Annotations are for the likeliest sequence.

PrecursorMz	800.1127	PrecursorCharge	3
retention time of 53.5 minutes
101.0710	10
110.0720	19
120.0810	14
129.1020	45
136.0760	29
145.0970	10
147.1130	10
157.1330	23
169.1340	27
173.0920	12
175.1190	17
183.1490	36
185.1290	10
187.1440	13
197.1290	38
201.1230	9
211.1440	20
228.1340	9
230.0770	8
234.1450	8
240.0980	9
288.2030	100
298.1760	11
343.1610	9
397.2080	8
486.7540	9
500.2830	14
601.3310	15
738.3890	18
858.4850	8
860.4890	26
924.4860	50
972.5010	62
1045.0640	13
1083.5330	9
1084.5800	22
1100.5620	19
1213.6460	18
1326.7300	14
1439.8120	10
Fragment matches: y1+ +R (175.1190) | y2+ +L (288.2030) | y4+ +PD (500.2830) | y5+ +T (601.3310) | y6+ +H (738.3890) | y8+ +PH (972.5010) | y8++ (486.7540) | y9+ +Q (1100.5620) | y10+ +I (1213.6460) | y11+ +L (1326.7300) | y12+ +L (1439.8120) | y14++ +YL (858.4850) | y18++ (1045.0640) | b2+ +VP (197.1290) | y9-NH3+ (1083.5330) | a2+ (169.1340) | internal PL-CO (183.1490) | internal LS (201.1230) | internal PL (211.1440) | internal PLS (298.1760) | immonium Q (101.0710) | immonium H (110.0720) | immonium Y (136.0760)
Proposed sequence: VPLSANTYLLLIQPHHTPDLR
Match probability: 99%
Modifications: none; Calculated mass: 2397.3169 Da; Precursor error: -0.2 ppm; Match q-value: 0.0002; Measured neutral mass: 2397.316 Da

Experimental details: Proteolysis: trypsin. The instrument was Q Exactive HF-X.